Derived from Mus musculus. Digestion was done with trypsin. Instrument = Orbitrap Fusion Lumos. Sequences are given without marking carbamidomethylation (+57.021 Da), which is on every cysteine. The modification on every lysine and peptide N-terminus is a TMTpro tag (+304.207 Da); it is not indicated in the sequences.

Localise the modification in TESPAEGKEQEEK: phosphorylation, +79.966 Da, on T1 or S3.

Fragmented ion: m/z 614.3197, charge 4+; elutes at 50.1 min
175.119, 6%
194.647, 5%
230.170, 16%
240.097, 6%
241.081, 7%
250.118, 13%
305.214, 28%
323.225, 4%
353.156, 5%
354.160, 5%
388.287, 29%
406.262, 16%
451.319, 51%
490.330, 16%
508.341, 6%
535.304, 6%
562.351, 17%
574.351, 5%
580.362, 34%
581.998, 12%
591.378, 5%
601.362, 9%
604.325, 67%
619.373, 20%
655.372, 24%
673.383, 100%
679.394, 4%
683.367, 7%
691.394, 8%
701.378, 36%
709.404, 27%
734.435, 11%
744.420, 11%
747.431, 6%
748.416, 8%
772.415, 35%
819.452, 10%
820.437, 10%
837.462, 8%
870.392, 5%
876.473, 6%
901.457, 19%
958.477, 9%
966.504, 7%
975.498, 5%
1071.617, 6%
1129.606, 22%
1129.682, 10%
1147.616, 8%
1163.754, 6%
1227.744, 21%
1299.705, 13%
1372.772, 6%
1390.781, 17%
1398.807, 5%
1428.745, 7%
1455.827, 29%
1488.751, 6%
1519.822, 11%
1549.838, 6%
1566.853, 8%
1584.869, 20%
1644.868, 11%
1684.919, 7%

The modification is located at S3, i.e. TES[Phospho]PAEGKEQEEK. Looking at b_1 at 406.262 and b_2 at 535.304, the match is with S3, not with T1.

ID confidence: very strong, 99%
Fragment annotation: y_1 = 451.319 | y_2 = 580.362 | y_3 = 709.404 | y_4 = 837.462 | y_5 = 966.504 | y_6 = 1398.807 | y_7 = 1455.827 | y_8 = 1584.869 | b_1 = 406.262 | b_2 = 535.304 | b_5 = 870.392 | b_8 = 1488.751 | y_2-H2O = 562.351 | y_3-H2O = 691.394 | y_4-H2O = 819.452 | y_4-NH3 = 820.437 | y_8-H2O = 1566.853 | b_3-H3PO4 = 604.325 | b_4-H3PO4 = 701.378 | b_5-H3PO4 = 772.415 | b_6-H3PO4 = 901.457 | b_7-H3PO4 = 958.477 | b_8-H3PO4 = 1390.781 | b_9-H3PO4 = 1519.822 | int. GK = 490.330 | int. EGK-H2O = 601.362 | int. EGK = 619.373 | int. GKEQ = 747.431 | int. EGKE = 748.416 | intact tag = 305.214